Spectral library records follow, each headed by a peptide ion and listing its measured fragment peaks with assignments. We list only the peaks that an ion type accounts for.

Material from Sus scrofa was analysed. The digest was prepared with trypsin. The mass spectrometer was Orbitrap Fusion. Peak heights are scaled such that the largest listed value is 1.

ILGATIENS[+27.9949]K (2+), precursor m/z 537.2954
[129.103,0.04] (y1-18)
[130.087,0.02] (y1-17)
[147.114,0.02] (y1)
[171.114,0.03] (internal-LG)
[187.146,0.02] (internal-TI-28)
[197.130,0.02] (internal-TI-18)
[199.182,0.69] (a2)
[215.140,0.02] (internal-TI)
[227.177,0.17] (b2)
[230.114,0.04] (internal-GAT)
[242.151,0.02] (internal-LGA)
[262.142,0.02] (y2)
[284.199,0.09] (b3)
[343.200,0.03] (internal-LGAT)
[359.160,0.03] (y3-17)
[376.186,0.14] (y3)
[471.752,0.02] (y9-18^2)
[472.245,0.02] (y9-17^2)
[487.218,0.06] (y4-18)
[505.229,0.19] (y4)
[618.313,0.10] (y5)
[719.360,0.18] (y6)
[790.398,0.07] (y7)
[829.408,0.06] (y8-18)
[847.419,1.00] (y8)
[943.485,0.02] (y9-17)
[960.503,0.20] (y9)
Match confidence: 90%

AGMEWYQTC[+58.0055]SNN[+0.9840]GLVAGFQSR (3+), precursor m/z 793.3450
[159.092,0.02] (imm W)
[171.113,0.02] (internal-GL)
[175.119,0.04] (y1)
[228.135,0.02] (internal-VAG)
[261.090,0.03] (internal-ME)
[262.151,0.04] (y2)
[286.141,0.02] (internal-N[+0.9840]GL)
[292.130,0.03] (internal-YQ)
[361.157,0.02] (a4)
[389.152,0.05] (b4)
[390.211,0.06] (y3)
[537.282,0.08] (y4)
[547.239,0.04] (a5)
[575.232,0.07] (b5)
[594.303,0.54] (y5)
[648.321,0.03] (y6-17)
[665.341,1.00] (y6)
[710.304,0.02] (a6)
[738.297,0.08] (b6)
[764.409,0.50] (y7)
[811.867,0.02] (y15-18^2)
[866.353,0.04] (b7)
[877.493,0.09] (y8)
[934.513,0.09] (y9)
[949.393,0.03] (b8-18)
[967.400,0.02] (b8)
[1049.542,0.10] (y10)
[1163.578,0.02] (y11)
[1250.616,0.02] (y12)
[1251.615,0.03] (y12 M+1)
[1411.627,0.02] (y13)
[1483.518,0.02] (b13-18)
[1484.518,0.03] (b13-17)
[1501.541,0.05] (b13)
Match confidence: 98%